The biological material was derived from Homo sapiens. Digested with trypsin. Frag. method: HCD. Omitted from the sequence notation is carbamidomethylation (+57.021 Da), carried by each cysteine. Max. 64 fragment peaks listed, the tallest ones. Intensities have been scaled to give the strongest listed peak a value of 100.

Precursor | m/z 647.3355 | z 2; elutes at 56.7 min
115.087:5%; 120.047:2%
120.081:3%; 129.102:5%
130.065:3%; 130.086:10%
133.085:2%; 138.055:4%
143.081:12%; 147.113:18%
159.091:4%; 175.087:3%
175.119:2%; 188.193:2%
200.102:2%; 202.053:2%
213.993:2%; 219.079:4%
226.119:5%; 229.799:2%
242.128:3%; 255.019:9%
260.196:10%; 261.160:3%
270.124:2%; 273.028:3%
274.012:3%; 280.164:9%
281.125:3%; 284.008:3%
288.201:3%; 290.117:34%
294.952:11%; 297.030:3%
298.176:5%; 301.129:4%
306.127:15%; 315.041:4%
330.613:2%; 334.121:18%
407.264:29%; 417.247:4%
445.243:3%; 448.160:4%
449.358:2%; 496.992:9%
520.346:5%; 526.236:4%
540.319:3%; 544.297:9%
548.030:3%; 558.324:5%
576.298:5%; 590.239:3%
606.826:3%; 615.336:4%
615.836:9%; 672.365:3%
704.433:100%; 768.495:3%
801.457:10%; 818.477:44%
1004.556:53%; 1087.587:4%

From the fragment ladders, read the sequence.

From precursor m/z 647.3355 and charge 2+, the neutral mass comes to 1292.656 Da.

With water plus a proton (19.018) as the starting point, the y ladder from the C-terminus reads:
y1 147.113: +128.095 = K
y2 260.196: +113.083 = L/I
y3 407.264: +147.068 = F
y4 520.346: +113.082 = L/I
y6 704.433: +184.087 = a gap that could be P + S
y7 818.477: +114.044 = N
y8 1004.556: +186.079 = W
Last y -> MH+ (whole peptide): 289.11 = residues left unassigned

Here is the b series, read from the N-terminus and starting from a proton (1.007):
b2 143.081: +142.074 = possibly A + A
b3 290.117: +147.036 = M(+15.99)
b5 590.239: +300.122 = a gap that could be H + Y, or N + W

These singly charged ions give only part of the sequence: [142.074 Da]M[Oxidation]WN[184.087 Da]LFLK. Read L as L or I.

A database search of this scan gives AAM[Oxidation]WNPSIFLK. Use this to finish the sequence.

AA weighs 142.074, for the gap of 142.074.
PS weighs 184.085, for the gap of 184.087.
The peptide's calculated mass is 1292.659 Da.

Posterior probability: 99%
Explained peaks: 147.113 is y1 +K, 260.196 is y2 +L, 407.264 is y3 +F, 520.346 is y4 +I, 704.433 is y6 +PS, 818.477 is y7 +N, 1004.556 is y8 +W, 576.298 is y9 2+ +M[Oxidation], 143.081 is b2 +AA, 290.117 is b3 +M[Oxidation], 590.239 is b5 +WN, 129.102 is y1-H2O, 130.086 is y1-NH3, 801.457 is y7-NH3, 1087.587 is y9-CH4SO, 544.297 is y9-CH4SO 2+, 226.119 is b3-CH4SO, 526.236 is b5-CH4SO, 115.087 is a2, 615.336 is precursor-CH4SO 2+, 219.079 is internal-AM[Oxidation], 261.160 is internal-IF, 280.164 is internal-PSI-H2O, 298.176 is internal-PSI, 301.129 is internal-WN, 306.127 is internal-M[Oxidation]W-CO, 334.121 is internal-M[Oxidation]W, 445.243 is internal-PSIF, 558.324 is internal-PSIFL, 120.081 is F immonium, 159.091 is W immonium